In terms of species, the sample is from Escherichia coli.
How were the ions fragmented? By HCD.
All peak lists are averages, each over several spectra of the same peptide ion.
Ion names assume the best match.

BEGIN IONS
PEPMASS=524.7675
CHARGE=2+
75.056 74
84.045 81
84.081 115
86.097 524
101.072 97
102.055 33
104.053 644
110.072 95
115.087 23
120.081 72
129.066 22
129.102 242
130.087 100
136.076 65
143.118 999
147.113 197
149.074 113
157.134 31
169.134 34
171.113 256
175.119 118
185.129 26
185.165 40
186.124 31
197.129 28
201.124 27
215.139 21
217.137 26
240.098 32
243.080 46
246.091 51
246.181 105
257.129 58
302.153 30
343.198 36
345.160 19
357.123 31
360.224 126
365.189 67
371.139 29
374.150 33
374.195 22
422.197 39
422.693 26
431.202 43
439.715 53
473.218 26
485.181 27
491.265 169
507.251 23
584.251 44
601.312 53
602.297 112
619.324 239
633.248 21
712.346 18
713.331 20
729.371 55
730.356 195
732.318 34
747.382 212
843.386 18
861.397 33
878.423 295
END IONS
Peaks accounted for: immonium Q-NH3 at 84.05, immonium K-NH3 at 84.08, immonium L/I at 86.10, immonium Q at 101.07, immonium M at 104.05, y1-H2O at 129.10, y1-NH3 at 130.09, a2 at 143.12, y1 at 147.11, b2 at 171.11, internal MN at 246.09, y2 at 246.18, internal QQ at 257.13, b3 at 302.15, y3-NH3 at 343.20, internal MNV at 345.16, y3 at 360.22, internal QMN at 374.15, y6++ at 374.20, y7-NH3++ at 431.20, y7++ at 439.72, internal QMNV at 473.22, y4 at 491.27, y5-NH3 at 602.30, y5 at 619.32, y6-NH3 at 730.36, y6 at 747.38, y7-NH3 at 861.40, y7 at 878.42
Best match: GIMQQMNVK (confidence 99%)
Formula: C43H77N13O13S2; Theoretical neutral mass: 1047.5205 Da; Intensity explained: 78%; Stretches of unproven order: G1-I2